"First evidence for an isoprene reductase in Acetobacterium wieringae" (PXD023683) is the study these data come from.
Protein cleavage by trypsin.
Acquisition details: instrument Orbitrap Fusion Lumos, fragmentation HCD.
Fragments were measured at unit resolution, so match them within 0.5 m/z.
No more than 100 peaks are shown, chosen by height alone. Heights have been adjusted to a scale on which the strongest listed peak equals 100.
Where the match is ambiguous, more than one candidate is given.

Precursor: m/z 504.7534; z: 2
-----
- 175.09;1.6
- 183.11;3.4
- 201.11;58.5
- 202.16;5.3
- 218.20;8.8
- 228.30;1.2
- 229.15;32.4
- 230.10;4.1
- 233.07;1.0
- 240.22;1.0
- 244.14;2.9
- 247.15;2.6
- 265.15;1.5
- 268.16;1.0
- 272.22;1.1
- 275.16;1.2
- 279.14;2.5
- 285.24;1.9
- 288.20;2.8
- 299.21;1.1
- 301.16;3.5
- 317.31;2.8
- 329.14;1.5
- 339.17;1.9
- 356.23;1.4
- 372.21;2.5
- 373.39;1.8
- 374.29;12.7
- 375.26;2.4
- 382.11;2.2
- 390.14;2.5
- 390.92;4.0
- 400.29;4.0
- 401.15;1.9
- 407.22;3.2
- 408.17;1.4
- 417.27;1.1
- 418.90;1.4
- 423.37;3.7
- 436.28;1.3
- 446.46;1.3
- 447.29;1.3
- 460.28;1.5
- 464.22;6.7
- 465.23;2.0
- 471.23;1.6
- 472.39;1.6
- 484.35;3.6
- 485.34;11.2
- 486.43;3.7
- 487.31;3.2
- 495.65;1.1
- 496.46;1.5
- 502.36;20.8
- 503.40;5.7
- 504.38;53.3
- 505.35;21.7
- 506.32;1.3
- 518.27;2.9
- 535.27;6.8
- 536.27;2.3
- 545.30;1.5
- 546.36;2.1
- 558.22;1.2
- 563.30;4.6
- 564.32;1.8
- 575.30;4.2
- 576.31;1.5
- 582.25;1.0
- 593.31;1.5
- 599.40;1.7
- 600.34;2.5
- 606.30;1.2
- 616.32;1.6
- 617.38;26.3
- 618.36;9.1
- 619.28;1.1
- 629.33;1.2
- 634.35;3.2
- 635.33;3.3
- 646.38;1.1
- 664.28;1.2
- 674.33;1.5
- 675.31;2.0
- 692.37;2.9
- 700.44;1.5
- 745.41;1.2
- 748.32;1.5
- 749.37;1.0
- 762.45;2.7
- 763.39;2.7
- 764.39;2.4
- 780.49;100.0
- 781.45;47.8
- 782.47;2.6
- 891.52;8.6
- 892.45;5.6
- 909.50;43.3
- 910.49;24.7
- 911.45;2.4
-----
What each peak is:
- 201.11: a2
- 218.20: y2
- 229.15: b2
- 317.31: y3
- 374.29: y4
- 375.26: y4 iso1
- 484.35: y5-H2O
- 485.34: y5-NH3
- 486.43: y5-NH3 iso1
- 502.36: y5
- 503.40: y5 iso1
- 600.34: y6-NH3
- 617.38: y6
- 618.36: y6 iso1
- 635.33: b5
- 692.37: b6
- 762.45: y7-H2O
- 780.49: y7
- 781.45: y7 iso1
- 891.52: y8-H2O
- 909.50: y8
- 910.49: y8 iso1
Peptide: VEYDQGVAK, probability 99%
Mods: none
Mass error: -0.1 ppm
Bonds covered: 7 of 8
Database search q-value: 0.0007
Observed mass: 1007.492 Da